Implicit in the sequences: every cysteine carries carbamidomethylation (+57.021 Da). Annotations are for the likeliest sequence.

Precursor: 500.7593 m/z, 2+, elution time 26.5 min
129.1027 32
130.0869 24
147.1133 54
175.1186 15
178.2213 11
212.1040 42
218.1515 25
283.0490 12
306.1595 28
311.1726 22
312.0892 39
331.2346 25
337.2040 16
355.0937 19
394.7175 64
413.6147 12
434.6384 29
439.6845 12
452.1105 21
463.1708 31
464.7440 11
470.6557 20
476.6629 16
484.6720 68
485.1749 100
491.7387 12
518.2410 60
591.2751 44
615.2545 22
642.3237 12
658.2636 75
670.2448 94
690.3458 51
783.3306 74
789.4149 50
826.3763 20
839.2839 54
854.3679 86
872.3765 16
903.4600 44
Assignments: 175.1186 -> y1, 591.2751 -> y5, 690.3458 -> y6, 789.4149 -> y7, 903.4600 -> y8, 212.1040 -> b2, 311.1726 -> b3
Leading candidate: PNVVEESAR
How sure: 0.99
Mods: none | Precursor error: +5.5 ppm | Share of listed intensity explained: 18% | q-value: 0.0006 | Source protein: Alpha-2-macroglobulin (A2M, Q7SIH1) | Precursor neutral mass: 999.504 Da | Cleavage: one end was not made by the enzyme

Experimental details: Organism: Mus musculus. Conditions of this sample: strain: MIN6; material: small extracellular vesicles from beta cells. Protease: trypsin. Measured on Orbitrap Fusion Lumos (HCD).